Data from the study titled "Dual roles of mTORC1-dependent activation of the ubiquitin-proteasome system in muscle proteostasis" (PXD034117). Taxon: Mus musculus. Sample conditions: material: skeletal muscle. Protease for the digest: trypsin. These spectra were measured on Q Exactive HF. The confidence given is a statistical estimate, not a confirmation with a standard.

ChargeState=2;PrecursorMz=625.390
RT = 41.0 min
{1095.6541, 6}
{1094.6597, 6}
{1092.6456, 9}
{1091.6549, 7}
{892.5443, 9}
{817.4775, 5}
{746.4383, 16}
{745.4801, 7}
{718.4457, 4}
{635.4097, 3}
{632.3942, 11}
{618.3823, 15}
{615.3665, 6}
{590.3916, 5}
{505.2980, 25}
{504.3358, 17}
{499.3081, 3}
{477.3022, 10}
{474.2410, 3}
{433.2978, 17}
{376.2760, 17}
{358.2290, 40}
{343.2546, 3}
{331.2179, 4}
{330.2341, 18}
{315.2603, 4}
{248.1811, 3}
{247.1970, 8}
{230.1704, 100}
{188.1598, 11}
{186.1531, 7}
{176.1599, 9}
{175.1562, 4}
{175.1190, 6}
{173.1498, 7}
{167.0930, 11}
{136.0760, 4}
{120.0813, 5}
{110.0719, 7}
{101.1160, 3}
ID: (+229.16)-QFLQAGK(+229.16) [high, 99%]
Modifications: a TMT 6/10/11-plex tag on the N-terminus and a TMT 6/10/11-plex tag on K7
Formula: C52[13C]8H98N12[15N]2O14
Theoretical neutral mass: 1248.7596 Da
Backbone bonds with an ion: 6 of 6
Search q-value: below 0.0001
Organism: Mus musculus
Measured neutral mass: 1248.765 Da
Stretches of unproven order: none
Fragment ions: 120.0813 imm(F) | 230.1704 intact tag | 330.2341 a1+ | 358.2290 b1+ | 376.2760 y1+ | 433.2978 y2+ | 477.3022 a2+ | 504.3358 y3+ | 505.2980 b2+ | 590.3916 a3+ | 615.3665 y4-NH3+ | 618.3823 b3+ | 632.3942 y4+ | 718.4457 a4+ | 745.4801 y5+ | 746.4383 b4+ | 817.4775 b5+ | 892.5443 y6+